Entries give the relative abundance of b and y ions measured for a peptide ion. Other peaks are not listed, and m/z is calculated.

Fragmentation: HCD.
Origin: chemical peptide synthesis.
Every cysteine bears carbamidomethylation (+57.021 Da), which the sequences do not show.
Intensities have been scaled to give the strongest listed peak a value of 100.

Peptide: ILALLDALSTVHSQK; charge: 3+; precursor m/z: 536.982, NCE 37
147.113/39 <y1>,227.175/100 <b2>,275.171/6 <y2>,298.213/52 <b3>,362.203/29 <y3>,393.709/7 <y7^2>,411.297/7 <b4>,485.769/7 <y9^2>,499.262/63 <y4>,543.283/10 <y10^2>
598.331/19 <y5>,699.378/28 <y6>,748.428/6 <y14^2>,786.410/85 <y7>,899.495/37 <y8>,970.532/27 <y9>,1085.559/47 <y10>,1198.643/18 <y11>

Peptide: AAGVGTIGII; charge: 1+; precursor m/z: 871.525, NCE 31
200.103/41 <b3>,245.186/18 <y2>,299.171/92 <b4>,356.193/49 <b5>,457.241/74 <b6>,570.325/33 <b7>,627.346/100 <b8>,740.430/26 <b9>

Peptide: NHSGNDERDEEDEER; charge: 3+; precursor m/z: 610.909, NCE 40
175.119/44 <y1>,252.109/58 <b2>,304.162/49 <y2>,433.204/33 <y3>,539.226/19 <y8^2>,548.231/20 <y4>,603.747/97 <y9^2>,625.232/4 <b6>,677.274/15 <y5>,746.793/33 <y12^2>
790.309/100 <y13^2>,806.316/17 <y6>,921.343/21 <y7>

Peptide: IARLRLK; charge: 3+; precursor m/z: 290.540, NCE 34
147.113/66 <y1>,260.197/17 <y2>,305.711/84 <b5^2>,341.230/100 <b3>,362.253/18 <b6^2>,416.298/24 <y3>,454.314/54 <b4>,529.382/13 <y4>

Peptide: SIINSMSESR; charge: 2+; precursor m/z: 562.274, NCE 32
175.119/9 <y1>,201.123/58 <b2>,262.151/15 <y2>,314.207/6 <b3>,391.194/4 <y3>,462.216/2 <y8^2>,478.226/24 <y4>,609.266/20 <y5>,696.298/53 <y6>,810.341/100 <y7>
923.425/72 <y8>

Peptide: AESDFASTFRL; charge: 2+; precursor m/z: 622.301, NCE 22
132.102/1 <y1>,201.087/72 <b2>,288.119/14 <b3>,288.203/9 <y2>,403.146/20 <b4>,421.232/5 <y7^2>,435.271/12 <y3>,522.261/12 <y9^2>,536.319/22 <y4>,550.214/26 <b5>
556.754/28 <b10^2>,586.783/7 <y10^2>,621.251/27 <b6>,623.351/79 <y5>,694.388/77 <y6>,708.284/8 <b7>,809.331/3 <b8>,841.457/37 <y7>,956.484/23 <y8>,1043.516/100 <y9>
1112.501/1 <b10>

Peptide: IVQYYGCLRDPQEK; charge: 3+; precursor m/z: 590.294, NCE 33
147.113/15 <y1>,213.160/33 <b2>,276.155/17 <y2>,341.218/11 <b3>,404.214/3 <y3>,443.243/1 <y7^2>,501.267/100 <y4>,504.282/1 <b4>,523.258/3 <y8^2>,551.769/25 <y9^2>
616.294/3 <y5>,633.301/28 <y10^2>,634.808/1 <b10^2>,714.832/35 <y11^2>,772.395/4 <y6>,778.862/26 <y12^2>,828.396/11 <y13^2>,885.479/3 <y7>,1045.510/2 <y8>,1102.531/12 <y9>
1265.594/12 <y10>,1428.658/3 <y11>

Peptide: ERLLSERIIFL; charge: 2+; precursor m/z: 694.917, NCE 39
132.102/63 <y1>,279.170/73 <y2>,286.151/57 <b2>,442.751/98 <b7^2>,499.293/24 <b8^2>,512.319/24 <b4>,555.835/22 <b9^2>,599.351/38 <b5>,629.369/36 <b10^2>,630.395/100 <y10^2>
661.440/36 <y5>,728.394/27 <b6>,790.482/14 <y6>,877.514/73 <y7>,990.598/86 <y8>,1103.682/76 <y9>

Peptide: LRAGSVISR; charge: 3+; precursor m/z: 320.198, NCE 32
175.119/39 <y1>,188.121/3 <y3^2>,243.145/1 <b5^2>,262.151/91 <y2>,270.192/7 <b2>,341.230/2 <b3>,375.235/100 <y3>,398.251/14 <b4>,423.251/3 <y8^2>,474.303/7 <y4>
485.283/57 <b5>,561.336/1 <y5>,584.352/16 <b6>

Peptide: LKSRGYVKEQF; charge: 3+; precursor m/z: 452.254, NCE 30
166.086/24 <y1>,242.186/3 <b2>,294.145/5 <y2>,402.740/9 <b7^2>,423.187/2 <y3>,513.772/2 <y8^2>,531.309/7 <b9^2>,551.282/5 <y4>,557.288/96 <y9^2>,595.338/6 <b10^2>
621.336/100 <y10^2>,650.351/3 <y5>,705.404/2 <b6>,804.473/4 <b7>

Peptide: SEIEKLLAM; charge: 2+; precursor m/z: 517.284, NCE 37
150.058/92 <y1>,217.082/100 <b2>,221.095/39 <y2>,330.166/15 <b3>,334.180/3 <y3>,447.264/2 <y4>,459.209/13 <b4>,575.359/18 <y5>,587.304/7 <b5>,700.388/26 <b6>
704.401/19 <y6>,813.472/7 <b7>,817.485/9 <y7>,884.509/2 <b8>